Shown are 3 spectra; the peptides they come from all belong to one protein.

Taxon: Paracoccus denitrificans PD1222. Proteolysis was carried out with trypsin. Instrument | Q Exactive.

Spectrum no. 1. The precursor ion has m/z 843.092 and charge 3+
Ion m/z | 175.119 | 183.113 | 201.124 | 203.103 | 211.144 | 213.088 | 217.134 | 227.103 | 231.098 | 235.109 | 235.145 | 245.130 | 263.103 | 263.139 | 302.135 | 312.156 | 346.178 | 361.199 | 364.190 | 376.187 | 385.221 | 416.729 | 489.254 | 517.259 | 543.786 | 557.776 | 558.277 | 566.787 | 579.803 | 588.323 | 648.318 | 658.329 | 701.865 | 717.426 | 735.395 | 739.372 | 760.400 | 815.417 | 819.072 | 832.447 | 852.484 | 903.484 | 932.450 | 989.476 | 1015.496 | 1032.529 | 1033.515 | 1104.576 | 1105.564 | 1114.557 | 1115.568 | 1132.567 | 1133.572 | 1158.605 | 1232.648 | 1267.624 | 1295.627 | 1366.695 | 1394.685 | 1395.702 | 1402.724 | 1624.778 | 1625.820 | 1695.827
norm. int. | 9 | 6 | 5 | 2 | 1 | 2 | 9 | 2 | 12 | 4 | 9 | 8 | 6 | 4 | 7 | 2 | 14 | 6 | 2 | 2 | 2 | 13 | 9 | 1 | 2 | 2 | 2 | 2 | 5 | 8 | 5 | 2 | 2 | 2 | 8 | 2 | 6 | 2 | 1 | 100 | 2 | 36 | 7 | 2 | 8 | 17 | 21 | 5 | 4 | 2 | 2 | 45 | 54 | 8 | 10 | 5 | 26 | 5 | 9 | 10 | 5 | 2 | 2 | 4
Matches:
#1 DFIIRDGDTVYVTEAPFVQWR, 99%
Identified fragments: 175.12 -> y1; 361.20 -> y2; 489.25 -> y3; 245.13 -> y3^2+; 588.32 -> y4; 735.40 -> y5; 832.45 -> y6; 416.73 -> y6^2+; 903.48 -> y7; 1032.53 -> y8; 1133.57 -> y9; 1232.65 -> y10; 1395.70 -> y11; 263.10 -> b2; 376.19 -> b3; 760.40 -> b6; 932.45 -> b8; 517.26 -> b9^2+; 1132.57 -> b10; 566.79 -> b10^2+; 1295.63 -> b11; 648.32 -> b11^2+; 1394.69 -> b12; 1624.78 -> b14; 1695.83 -> b15; 815.42 -> y6-NH3; 1115.57 -> y9-H2O; 1015.50 -> b9-H2O; 1114.56 -> b10-H2O; 557.78 -> b10-H2O^2+; 558.28 -> b10-NH3^2+; 739.37 -> b13-H2O^2+; 235.11 -> a2; 1104.58 -> a10; 1366.70 -> a12; 183.11 -> internal-TV-H2O; 201.12 -> internal-TV; 203.10 -> internal-TE-CO; 213.09 -> internal-TE-H2O; 231.10 -> internal-TE; 235.15 -> internal-VY-CO; 263.14 -> internal-VY; 302.14 -> internal-TEA; 346.18 -> internal-TVY-H2O; 364.19 -> internal-TVY; 385.22 -> internal-IRD

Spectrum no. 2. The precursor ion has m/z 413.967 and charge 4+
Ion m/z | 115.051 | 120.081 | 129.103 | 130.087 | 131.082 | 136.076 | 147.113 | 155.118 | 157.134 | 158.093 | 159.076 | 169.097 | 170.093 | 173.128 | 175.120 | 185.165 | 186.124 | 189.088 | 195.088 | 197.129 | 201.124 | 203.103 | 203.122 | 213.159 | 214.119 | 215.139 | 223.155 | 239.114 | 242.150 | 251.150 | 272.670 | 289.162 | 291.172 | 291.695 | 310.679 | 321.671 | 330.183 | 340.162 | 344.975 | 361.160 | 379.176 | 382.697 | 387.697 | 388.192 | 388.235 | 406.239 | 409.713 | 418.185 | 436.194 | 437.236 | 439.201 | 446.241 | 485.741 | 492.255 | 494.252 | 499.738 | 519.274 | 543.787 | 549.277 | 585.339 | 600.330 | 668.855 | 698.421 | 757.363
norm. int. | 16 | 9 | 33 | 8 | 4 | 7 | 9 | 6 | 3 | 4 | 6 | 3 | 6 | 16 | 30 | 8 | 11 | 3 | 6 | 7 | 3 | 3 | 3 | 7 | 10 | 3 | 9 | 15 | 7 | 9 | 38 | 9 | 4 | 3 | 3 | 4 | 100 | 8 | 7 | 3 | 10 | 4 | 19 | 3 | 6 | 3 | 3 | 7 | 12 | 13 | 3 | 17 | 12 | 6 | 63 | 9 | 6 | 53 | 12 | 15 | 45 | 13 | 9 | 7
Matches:
#1 GGTTHIVNVDDRVNR, 99%
Identified fragments: 175.12 -> y1; 289.16 -> y2; 388.24 -> y3; 272.67 -> y4^2+; 330.18 -> y5^2+; 387.70 -> y6^2+; 437.24 -> y7^2+; 494.25 -> y8^2+; 543.79 -> y9^2+; 600.33 -> y10^2+; 668.86 -> y11^2+; 446.24 -> y11^3+; 115.05 -> b2; 158.09 -> y1-NH3; 321.67 -> y5-NH3^2+; 757.36 -> y6-NH3; 485.74 -> y8-NH3^2+; 436.19 -> b5-H2O; 549.28 -> b6-H2O; 409.71 -> precursor-NH3^4+; 131.08 -> internal-GT-CO; 159.08 -> internal-GT; 185.17 -> internal-IV-CO; 186.12 -> internal-VN-CO; 203.10 -> internal-TT; 213.16 -> internal-IV; 214.12 -> internal-VN; 223.16 -> internal-HI-CO; 239.11 -> internal-TH; 251.15 -> internal-HI; 340.16 -> internal-TTH

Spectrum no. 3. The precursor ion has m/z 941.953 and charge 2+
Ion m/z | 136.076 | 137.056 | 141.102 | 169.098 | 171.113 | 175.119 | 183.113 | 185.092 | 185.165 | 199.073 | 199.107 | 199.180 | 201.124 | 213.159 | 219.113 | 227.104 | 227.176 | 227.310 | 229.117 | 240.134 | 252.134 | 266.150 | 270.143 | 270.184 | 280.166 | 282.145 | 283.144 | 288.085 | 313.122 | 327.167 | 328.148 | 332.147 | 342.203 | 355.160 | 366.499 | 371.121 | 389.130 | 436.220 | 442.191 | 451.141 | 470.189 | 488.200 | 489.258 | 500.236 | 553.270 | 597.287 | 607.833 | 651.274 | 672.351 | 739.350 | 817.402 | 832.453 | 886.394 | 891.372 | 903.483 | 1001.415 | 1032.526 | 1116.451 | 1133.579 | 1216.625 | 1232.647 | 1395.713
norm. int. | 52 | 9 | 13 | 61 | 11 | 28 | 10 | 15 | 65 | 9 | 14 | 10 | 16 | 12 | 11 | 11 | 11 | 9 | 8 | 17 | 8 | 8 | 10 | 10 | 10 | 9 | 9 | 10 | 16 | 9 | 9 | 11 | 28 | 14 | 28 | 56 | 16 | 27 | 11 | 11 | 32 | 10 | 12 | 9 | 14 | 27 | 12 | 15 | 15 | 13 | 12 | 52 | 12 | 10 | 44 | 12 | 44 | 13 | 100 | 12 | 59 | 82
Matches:
#1 DGDTVYVTEAPFVQWR, 99%
Identified fragments: 175.12 -> y1; 489.26 -> y3; 832.45 -> y6; 903.48 -> y7; 1032.53 -> y8; 1133.58 -> y9; 1232.65 -> y10; 1395.71 -> y11; 288.09 -> b3; 389.13 -> b4; 488.20 -> b5; 651.27 -> b6; 371.12 -> b4-H2O; 470.19 -> b5-H2O; 141.10 -> internal-AP-CO; 169.10 -> internal-AP; 183.11 -> internal-TV-H2O; 201.12 -> internal-TV; 136.08 -> immonium Y

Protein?
Polysaccharide export protein (Pden_1559, A1B2B5).

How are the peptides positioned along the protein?
GGTTHIVNVDDRVNR (60-74), DFIIRDGDTVYVTEAPFVQWR (351-371), DGDTVYVTEAPFVQWR (356-371).

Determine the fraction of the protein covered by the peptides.
Coverage: 36 of 392 residues, 9%.